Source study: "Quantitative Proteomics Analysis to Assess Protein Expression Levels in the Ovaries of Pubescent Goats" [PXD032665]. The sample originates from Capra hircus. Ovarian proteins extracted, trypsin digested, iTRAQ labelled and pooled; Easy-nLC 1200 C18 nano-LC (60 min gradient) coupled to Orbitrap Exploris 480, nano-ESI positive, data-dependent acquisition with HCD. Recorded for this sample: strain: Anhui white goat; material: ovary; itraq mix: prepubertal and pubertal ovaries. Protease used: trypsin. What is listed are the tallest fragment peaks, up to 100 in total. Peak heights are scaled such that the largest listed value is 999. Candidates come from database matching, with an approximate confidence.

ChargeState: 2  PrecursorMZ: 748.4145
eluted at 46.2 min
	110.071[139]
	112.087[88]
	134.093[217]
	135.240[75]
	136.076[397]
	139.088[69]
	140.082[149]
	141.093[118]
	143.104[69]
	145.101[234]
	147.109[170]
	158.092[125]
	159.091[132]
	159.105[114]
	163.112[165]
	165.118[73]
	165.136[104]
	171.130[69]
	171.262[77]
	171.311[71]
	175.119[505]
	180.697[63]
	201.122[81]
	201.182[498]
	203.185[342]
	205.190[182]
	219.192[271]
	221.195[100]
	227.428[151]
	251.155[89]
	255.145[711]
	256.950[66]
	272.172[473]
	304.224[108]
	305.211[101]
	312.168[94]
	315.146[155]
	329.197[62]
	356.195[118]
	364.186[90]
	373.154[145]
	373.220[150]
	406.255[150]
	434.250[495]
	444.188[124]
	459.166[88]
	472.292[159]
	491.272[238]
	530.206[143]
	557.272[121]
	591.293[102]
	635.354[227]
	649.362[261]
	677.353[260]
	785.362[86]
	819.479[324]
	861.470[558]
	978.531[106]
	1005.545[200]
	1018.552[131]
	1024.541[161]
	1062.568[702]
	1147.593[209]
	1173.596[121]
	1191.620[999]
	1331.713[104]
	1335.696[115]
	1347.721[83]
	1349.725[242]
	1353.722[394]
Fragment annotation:
112.087 → R-NH3 immonium
136.076 → Y immonium
158.092 → y1-NH3
159.091 → W immonium
175.119 → y1
201.122 → internal VT
255.145 → y2-NH3
272.172 → y2
305.211 → whole tag
315.146 → internal GWA
356.195 → y3-NH3
364.186 → internal YVT
373.220 → y3
406.255 → a1
434.250 → b1
472.292 → y4
491.272 → b2
635.354 → y5
649.362 → a3
677.353 → b3
819.479 → y7
861.470 → b5
1005.545 → y8
1024.541 → b6
1062.568 → y9
Proposed sequence: [iTRAQ8plex]-EGWALYVTPR
P(correct): 99%
Mods: an iTRAQ 8-plex tag on the N-terminus
Molecular formula: C63[13C]7H106N17[15N]O18
Error: +0.5 ppm
Order taken from the database: A4-L5